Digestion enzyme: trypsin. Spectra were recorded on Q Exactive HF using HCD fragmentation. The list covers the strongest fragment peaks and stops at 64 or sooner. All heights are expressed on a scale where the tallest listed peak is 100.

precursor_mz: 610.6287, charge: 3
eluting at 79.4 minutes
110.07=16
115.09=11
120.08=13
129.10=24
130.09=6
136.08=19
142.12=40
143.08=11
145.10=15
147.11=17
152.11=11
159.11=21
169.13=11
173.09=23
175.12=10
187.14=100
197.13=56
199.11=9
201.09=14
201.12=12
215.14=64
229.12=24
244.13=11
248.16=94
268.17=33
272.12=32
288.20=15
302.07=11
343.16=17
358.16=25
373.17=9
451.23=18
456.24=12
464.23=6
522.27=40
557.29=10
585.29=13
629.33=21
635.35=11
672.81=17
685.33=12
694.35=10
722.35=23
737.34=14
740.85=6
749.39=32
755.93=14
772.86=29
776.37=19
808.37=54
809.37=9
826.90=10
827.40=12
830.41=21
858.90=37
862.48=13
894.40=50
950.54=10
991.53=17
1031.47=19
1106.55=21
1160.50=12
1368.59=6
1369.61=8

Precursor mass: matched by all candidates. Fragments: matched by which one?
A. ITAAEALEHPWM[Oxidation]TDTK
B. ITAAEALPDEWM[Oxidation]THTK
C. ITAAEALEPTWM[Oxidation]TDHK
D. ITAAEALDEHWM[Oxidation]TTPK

Option A: ITAAEALEHPWM[Oxidation]TDTK.

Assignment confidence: 0.99
Ions assigned:
m/z 110.07: immonium H
m/z 115.09: internal-AA-CO
m/z 129.10: y1-H2O
m/z 130.09: y1-NH3
m/z 143.08: internal-AA
m/z 147.11: y1
m/z 173.09: y3-H2O^2
m/z 187.14: a2
m/z 197.13: b2-H2O
m/z 201.09: internal-AE
m/z 215.14: b2
m/z 244.13: internal-TAA
m/z 248.16: y2
m/z 268.17: b3-H2O
m/z 272.12: internal-AAE
m/z 343.16: internal-AAEA
m/z 373.17: internal-TAAE
m/z 464.23: y4
m/z 557.29: b6
m/z 672.81: y11^2
m/z 737.34: y12^2
m/z 772.86: y13^2
m/z 776.37: y14-CH4SO^2
m/z 808.37: y14^2
m/z 826.90: y15-CH4SO^2
m/z 827.40: y15-CH4SO^2 M+1
m/z 830.41: y7-CH4SO
m/z 858.90: y15^2
m/z 894.40: y7
m/z 1031.47: y8
m/z 1160.50: y9
Likely also present: IDELNIAFER/2 at m/z 610.32, with y1 175.12, b2 229.12, b3 358.16, y3 451.23, y4 522.27, b5 585.29, y5 635.35, y6 749.39, y7 862.48, y9 1106.55